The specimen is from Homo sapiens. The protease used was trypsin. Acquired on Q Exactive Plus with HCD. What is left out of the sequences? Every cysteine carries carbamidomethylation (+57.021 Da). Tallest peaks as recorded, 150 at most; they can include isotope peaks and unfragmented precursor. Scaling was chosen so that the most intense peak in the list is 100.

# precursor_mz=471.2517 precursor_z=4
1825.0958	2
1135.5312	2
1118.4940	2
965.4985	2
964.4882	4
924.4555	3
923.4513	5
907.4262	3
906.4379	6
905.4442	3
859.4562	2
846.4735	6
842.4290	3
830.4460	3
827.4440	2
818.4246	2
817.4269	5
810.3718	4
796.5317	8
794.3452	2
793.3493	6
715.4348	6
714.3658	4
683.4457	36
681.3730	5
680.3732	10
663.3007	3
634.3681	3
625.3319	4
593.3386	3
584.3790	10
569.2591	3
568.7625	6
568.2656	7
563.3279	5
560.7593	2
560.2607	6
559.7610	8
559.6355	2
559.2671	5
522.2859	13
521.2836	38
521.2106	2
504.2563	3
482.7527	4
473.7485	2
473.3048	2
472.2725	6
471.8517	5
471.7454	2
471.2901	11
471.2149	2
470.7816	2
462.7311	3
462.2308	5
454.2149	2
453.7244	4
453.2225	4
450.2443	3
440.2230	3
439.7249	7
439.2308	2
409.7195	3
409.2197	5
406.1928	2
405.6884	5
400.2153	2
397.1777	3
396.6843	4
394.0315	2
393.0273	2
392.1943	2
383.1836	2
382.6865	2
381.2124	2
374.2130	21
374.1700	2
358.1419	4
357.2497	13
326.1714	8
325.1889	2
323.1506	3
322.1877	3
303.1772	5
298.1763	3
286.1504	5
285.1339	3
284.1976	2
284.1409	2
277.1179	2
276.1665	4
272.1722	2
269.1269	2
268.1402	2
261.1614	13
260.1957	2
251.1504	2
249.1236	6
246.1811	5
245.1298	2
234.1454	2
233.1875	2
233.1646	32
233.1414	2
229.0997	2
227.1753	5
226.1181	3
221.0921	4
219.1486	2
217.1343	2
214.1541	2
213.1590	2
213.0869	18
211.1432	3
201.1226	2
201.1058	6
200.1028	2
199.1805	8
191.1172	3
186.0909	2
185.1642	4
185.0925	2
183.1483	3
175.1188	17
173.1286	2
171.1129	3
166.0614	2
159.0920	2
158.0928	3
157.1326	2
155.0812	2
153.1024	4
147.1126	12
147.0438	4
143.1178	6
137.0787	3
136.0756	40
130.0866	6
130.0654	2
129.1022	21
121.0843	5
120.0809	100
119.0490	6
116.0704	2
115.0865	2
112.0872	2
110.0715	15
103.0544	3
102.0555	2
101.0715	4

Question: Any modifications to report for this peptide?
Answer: Yes, list oxidation on M3.

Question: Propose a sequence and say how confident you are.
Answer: QIM(ox)HHFIPDLLFAQR
Estimated confidence: 99%

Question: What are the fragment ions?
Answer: a1 101.07; H immonium 110.07; R-NH3 immonium 112.09; F immonium 120.08; F immonium M+1 121.08; y1-NH3 158.09; y1 175.12; int. IP-CO 183.15; int. PD-CO 185.09; int. LL-CO 199.18; int. AQ 200.10; int. IP 211.14; int. PD 213.09; a2 214.15; int. LL 227.18; int. FI-CO 233.16; int. FI 261.16; int. HF 285.13; y2-NH3 286.15; y2 303.18; b5-H2O²⁺ 323.15; b3-CH4SO 325.19; int. IPD 326.17; y3 374.21; b6-H2O²⁺ 396.68; b6-NH3²⁺ 397.18; b6²⁺ 405.69; b6²⁺ M+1 406.19; b7-H2O²⁺ 453.22; b7-H2O²⁺ M+1 453.72; b7²⁺ 462.23; b7²⁺ M+1 462.73; y4-NH3 504.26; y4 521.28; y4 M+1 522.29; b9-H2O²⁺ 559.27; b9-NH3²⁺ 559.76; b9-NH3²⁺ M+1 560.26; b9-NH3²⁺ M+2 560.76; b9²⁺ 568.27; b9²⁺ M+1 568.76; b9²⁺ M+2 569.26; y5 634.37; b5 663.30; b6-NH3 793.35; b6 810.37; b7-CH4SO 859.46; b7-H2O 905.44; b7-NH3 906.44; b7 923.45; b7 M+1 924.46; b9-NH3 1118.49; b9 1135.53

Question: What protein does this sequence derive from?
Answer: Paired amphipathic helix protein Sin3a (SIN3A, Q96ST3), residues 814 to 828.

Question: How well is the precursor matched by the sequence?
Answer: Using the theoretical m/z of 471.2503, one obtains an error of +3.0 ppm.

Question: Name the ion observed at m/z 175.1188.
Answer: The ion at m/z 175.1188 is y1, corresponding to the last residue (R), charge 1+.

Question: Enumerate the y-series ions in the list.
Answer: y1, y2, y3, y4 and y5.